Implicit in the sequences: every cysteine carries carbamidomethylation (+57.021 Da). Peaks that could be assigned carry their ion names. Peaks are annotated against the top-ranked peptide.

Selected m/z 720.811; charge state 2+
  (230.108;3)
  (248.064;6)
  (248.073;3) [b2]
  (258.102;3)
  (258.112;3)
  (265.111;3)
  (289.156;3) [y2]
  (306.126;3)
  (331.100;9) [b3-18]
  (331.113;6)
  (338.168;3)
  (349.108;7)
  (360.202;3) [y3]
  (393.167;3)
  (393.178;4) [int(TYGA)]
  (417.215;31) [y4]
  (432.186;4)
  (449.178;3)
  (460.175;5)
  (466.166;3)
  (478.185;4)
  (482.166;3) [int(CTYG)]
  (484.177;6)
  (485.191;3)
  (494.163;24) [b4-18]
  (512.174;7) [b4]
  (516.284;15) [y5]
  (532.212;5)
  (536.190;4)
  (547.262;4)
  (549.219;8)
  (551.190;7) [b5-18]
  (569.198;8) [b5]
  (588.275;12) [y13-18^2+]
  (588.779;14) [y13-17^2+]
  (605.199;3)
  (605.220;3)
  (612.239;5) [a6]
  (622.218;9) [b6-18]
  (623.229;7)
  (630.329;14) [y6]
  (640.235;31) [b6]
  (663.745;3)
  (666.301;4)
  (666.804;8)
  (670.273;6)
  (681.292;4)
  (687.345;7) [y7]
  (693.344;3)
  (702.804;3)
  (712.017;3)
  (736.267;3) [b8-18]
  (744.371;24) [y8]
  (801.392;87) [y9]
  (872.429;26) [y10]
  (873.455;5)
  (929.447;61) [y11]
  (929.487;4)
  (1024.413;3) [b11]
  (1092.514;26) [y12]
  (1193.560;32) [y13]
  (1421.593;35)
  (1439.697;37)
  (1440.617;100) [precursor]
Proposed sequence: SCTYGAGGGNVGANR, 0.99
Elemental formula: C56H89N21O22S | Monoisotopic mass: 1439.6212 Da | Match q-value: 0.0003 | Cleavage: one end was not made by the enzyme | Order not fixed by the main ion series: S1-C2, N14-R15

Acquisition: Digested with trypsin.